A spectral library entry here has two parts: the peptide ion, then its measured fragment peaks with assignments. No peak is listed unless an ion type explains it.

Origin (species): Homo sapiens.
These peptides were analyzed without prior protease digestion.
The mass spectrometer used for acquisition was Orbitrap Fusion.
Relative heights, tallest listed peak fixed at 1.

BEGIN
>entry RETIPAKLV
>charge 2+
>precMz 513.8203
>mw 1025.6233
m/z (Th)|rel. int.|assignment
169.10|0.020|int(PA)
200.14|0.017|int(AK)
231.17|0.085|y2
269.12|0.011|b2-NH3
297.19|0.095|int(PAK)
299.17|0.018|b5++
359.27|0.022|y3
369.19|0.011|b3-H2O
370.17|0.014|b3-NH3
387.20|0.053|b3
410.28|0.023|int(IPAK)
455.28|0.376|b8++
472.29|0.131|a4
483.26|0.032|b4-NH3
500.28|0.380|b4
597.34|0.035|b5
640.38|0.542|a6
651.35|0.024|b6-NH3
668.37|1.000|b6
779.44|0.065|b7-NH3
796.47|0.692|b7
891.54|0.500|b8-H2O
END
Posterior probability: 0.99

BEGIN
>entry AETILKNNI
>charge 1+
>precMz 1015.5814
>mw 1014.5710
m/z (Th)|rel. int.|assignment
173.09|0.047|a2
187.14|0.077|int(TI-CO)
201.09|0.380|b2
215.14|0.129|int(TI)
242.19|0.326|int(LK)
243.15|0.138|int(KN)
302.14|1.000|b3
328.22|0.040|int(TIL)
342.18|0.053|y3-H2O
387.22|0.257|a4
397.21|0.784|b4-H2O
415.22|0.533|b4
471.26|0.153|y4-NH3
488.28|0.450|y4
500.31|0.087|a5
510.29|0.211|b5-H2O
528.30|0.088|b5
584.34|0.078|y5-NH3
601.37|0.223|y5
752.43|0.091|b7-H2O
753.42|0.103|b7-NH3
770.44|0.107|b7
998.55|0.085|precursor-NH3
END
Posterior probability: 0.99

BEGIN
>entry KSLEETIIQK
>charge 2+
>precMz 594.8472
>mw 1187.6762
m/z (Th)|rel. int.|assignment
101.07|0.082|immonium Q
102.05|0.060|immonium E
129.10|1.000|y1-H2O
130.09|0.123|y1-NH3
147.11|0.209|y1
187.14|0.090|int(TI-CO)
197.13|0.078|int(TI-H2O)
199.11|0.057|b2-NH3
215.14|0.057|int(TI)
231.10|0.058|int(ET)
242.15|0.118|int(IQ)
243.13|0.139|int(LE)
257.16|0.168|y2-H2O
258.15|0.267|y2-NH3
275.17|0.202|y2
388.26|0.248|y3
473.22|0.064|int(LEET)
501.34|0.079|y4
585.84|0.056|precursor-H2O++
586.33|0.102|precursor-NH3++
587.31|0.075|b5
602.39|0.108|y5
670.34|0.113|b6-H2O
688.35|0.215|b6
731.43|0.150|y6
773.44|0.086|a7
783.43|0.250|b7-H2O
801.44|0.601|b7
860.47|0.323|y7
896.51|0.056|b8-H2O
914.52|0.276|b8
973.56|0.250|y8
1042.58|0.105|b9
1043.56|0.058|y9-NH3
1060.59|0.667|y9
END
Posterior probability: 0.99